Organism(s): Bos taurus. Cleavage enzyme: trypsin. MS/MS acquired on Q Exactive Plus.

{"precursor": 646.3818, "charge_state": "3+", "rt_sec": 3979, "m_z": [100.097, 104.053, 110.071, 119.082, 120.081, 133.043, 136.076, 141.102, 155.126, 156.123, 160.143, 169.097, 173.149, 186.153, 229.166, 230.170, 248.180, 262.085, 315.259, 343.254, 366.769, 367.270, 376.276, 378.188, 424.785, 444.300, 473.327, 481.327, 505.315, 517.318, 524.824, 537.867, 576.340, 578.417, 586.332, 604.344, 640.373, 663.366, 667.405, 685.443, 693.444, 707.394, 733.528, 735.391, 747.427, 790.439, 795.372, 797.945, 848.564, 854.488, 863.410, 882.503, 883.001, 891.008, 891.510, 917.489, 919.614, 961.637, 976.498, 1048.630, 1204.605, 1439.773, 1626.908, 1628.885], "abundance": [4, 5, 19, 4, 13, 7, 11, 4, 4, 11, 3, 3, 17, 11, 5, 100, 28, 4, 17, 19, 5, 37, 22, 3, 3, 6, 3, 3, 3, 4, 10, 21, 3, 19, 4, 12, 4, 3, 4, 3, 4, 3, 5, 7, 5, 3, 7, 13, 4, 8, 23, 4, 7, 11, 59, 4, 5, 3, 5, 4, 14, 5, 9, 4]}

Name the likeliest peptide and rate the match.
(tmt)-ITC(cam)SGDLLDK(tmt)K(tmt), 99%

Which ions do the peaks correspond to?
133.043 [imm C(cam)], 230.170 [cleaved tag], 315.259 [a1+], 343.254 [b1+], 367.270 [y2++], 376.276 [y1+], 424.785 [y3++], 444.300 [b2+], 481.327 [y4++], 537.867 [y5++], 576.340 [a3+], 640.373 [precursor-H2O+++], 667.405 [y8++], 733.528 [y2+], 747.427 [y9++], 797.945 [y10++], 848.564 [y3+], 863.410 [b6+], 961.637 [y4+], 976.498 [b7+], 1204.605 [b9+]

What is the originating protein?
Ig-like domain-containing protein (A6QM09), residues 39 to 49.

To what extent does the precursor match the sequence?
The theoretical m/z is 646.3830, which gives an error of -1.9 ppm.

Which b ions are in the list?
b1, b2, b6, b7 and b9.